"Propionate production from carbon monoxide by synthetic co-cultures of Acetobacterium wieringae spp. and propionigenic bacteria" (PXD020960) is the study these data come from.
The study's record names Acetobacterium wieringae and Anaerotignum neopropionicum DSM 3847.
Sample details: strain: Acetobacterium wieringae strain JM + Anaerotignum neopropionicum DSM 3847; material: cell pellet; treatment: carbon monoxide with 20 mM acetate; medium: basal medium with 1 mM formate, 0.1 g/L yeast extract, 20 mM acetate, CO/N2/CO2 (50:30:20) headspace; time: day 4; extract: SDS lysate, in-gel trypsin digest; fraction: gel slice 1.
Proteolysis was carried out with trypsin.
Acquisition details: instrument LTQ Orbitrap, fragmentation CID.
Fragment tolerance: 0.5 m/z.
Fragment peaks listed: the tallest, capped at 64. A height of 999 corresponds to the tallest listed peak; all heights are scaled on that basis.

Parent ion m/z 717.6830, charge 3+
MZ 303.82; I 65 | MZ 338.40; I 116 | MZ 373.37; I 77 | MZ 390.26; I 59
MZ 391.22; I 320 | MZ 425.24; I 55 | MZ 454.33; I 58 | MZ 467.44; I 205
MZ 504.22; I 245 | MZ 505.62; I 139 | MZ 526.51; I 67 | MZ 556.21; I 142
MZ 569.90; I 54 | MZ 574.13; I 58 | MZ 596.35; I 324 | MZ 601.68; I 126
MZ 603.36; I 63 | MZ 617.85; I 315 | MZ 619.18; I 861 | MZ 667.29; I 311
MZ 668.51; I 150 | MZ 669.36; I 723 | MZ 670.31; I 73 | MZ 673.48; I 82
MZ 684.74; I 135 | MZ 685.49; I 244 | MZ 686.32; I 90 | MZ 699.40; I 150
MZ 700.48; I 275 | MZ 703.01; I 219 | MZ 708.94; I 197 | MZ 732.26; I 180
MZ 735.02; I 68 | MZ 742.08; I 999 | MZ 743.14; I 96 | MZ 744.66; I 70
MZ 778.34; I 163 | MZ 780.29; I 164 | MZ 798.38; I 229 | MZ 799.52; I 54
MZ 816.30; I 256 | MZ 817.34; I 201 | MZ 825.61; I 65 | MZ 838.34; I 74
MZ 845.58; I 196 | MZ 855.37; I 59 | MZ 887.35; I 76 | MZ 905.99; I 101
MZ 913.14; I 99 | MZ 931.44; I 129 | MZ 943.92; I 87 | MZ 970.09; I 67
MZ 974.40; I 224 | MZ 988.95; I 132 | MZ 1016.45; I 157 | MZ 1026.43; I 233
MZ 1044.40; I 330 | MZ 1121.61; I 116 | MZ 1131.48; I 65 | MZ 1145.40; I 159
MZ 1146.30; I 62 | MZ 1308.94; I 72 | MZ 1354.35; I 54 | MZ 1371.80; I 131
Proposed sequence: IDIVDIPEDMTELAEEYR (fairly confident)
Chemical formula: C93H147N21O35S; Calculated mass: 2150.0089 Da; Explained intensity: 34%; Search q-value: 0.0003; Observed mass: 2150.027 Da; Residues whose order the peaks leave open: I1-D5, P7-E12
Annotation:
MZ 303.82; I 65; label ? | MZ 338.40; I 116; label y2 | MZ 373.37; I 77; label ? | MZ 390.26; I 59; label ?
MZ 391.22; I 320; label ? | MZ 425.24; I 55; label ? | MZ 454.33; I 58; label ? | MZ 467.44; I 205; label y3
MZ 504.22; I 245; label ? | MZ 505.62; I 139; label b9(2+) or y8(2+) | MZ 526.51; I 67; label ? | MZ 556.21; I 142; label b5
MZ 569.90; I 54; label ? | MZ 574.13; I 58; label ? | MZ 596.35; I 324; label y4 | MZ 601.68; I 126; label ?
MZ 603.36; I 63; label ? | MZ 617.85; I 315; label ? | MZ 619.18; I 861; label ? | MZ 667.29; I 311; label y5
MZ 668.51; I 150; label ? | MZ 669.36; I 723; label b6 | MZ 670.31; I 73; label b6 iso1 | MZ 673.48; I 82; label ?
MZ 684.74; I 135; label ? | MZ 685.49; I 244; label ? | MZ 686.32; I 90; label ? | MZ 699.40; I 150; label ?
MZ 700.48; I 275; label ? | MZ 703.01; I 219; label ? | MZ 708.94; I 197; label ? | MZ 732.26; I 180; label ?
MZ 735.02; I 68; label ? | MZ 742.08; I 999; label y12(2+) | MZ 743.14; I 96; label ? | MZ 744.66; I 70; label ?
MZ 778.34; I 163; label b14(2+) | MZ 780.29; I 164; label y6 | MZ 798.38; I 229; label y13(2+) | MZ 799.52; I 54; label ?
MZ 816.30; I 256; label ? | MZ 817.34; I 201; label ? | MZ 825.61; I 65; label ? | MZ 838.34; I 74; label ?
MZ 845.58; I 196; label ? | MZ 855.37; I 59; label ? | MZ 887.35; I 76; label ? | MZ 905.99; I 101; label ?
MZ 913.14; I 99; label ? | MZ 931.44; I 129; label ? | MZ 943.92; I 87; label ? | MZ 970.09; I 67; label ?
MZ 974.40; I 224; label ? | MZ 988.95; I 132; label b17(2+) | MZ 1016.45; I 157; label ? | MZ 1026.43; I 233; label ?
MZ 1044.40; I 330; label ? | MZ 1121.61; I 116; label ? | MZ 1131.48; I 65; label ? | MZ 1145.40; I 159; label ?
MZ 1146.30; I 62; label ? | MZ 1308.94; I 72; label ? | MZ 1354.35; I 54; label ? | MZ 1371.80; I 131; label b12